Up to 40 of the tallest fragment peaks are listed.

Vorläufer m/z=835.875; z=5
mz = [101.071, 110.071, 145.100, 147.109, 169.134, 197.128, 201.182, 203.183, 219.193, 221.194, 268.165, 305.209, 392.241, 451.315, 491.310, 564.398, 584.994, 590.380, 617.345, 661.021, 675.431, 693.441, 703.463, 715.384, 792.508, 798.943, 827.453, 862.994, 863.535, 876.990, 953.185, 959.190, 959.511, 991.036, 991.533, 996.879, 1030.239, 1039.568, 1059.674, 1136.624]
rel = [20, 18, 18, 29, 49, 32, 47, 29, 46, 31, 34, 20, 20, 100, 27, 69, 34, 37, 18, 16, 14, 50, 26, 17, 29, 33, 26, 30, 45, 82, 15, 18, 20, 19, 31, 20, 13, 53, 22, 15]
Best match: [iTRAQ8plex]-SVVLMSHLGRPDGVPMPDK[iTRAQ8plex]YSLQPVAVELK[iTRAQ8plex]
Chance of being right: 99%
Formula: C167[13C]21H312N47[15N]3O51S2
Intensity explained: 76%
Bonds covered: 18 of 29
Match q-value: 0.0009
Species: Capra hircus
Neutral mass: 4174.339 Da
Annotated peaks: {"101.071": "immonium Q", "110.071": "immonium H", "169.134": "internal VP-CO", "197.128": "internal VP", "268.165": "internal PVA", "305.209": "tag ion", "392.241": "b1", "451.315": "y1", "491.310": "b2", "564.398": "y2", "584.994": "b14³⁺", "590.380": "b3", "617.345": "b15³⁺", "661.021": "b16³⁺", "675.431": "y3-H2O", "693.441": "y3", "703.463": "b4", "792.508": "y4", "798.943": "b12²⁺", "827.453": "b13²⁺", "863.535": "y5", "876.990": "b14²⁺", "959.190": "b21³⁺", "991.036": "b16²⁺", "991.533": "b16²⁺ iso1", "996.879": "b22³⁺", "1039.568": "b17²⁺", "1059.674": "y7"}

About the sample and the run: The sample analysed here came from Capra hircus. Proteolytic enzyme: trypsin. The data come from Q Exactive HF.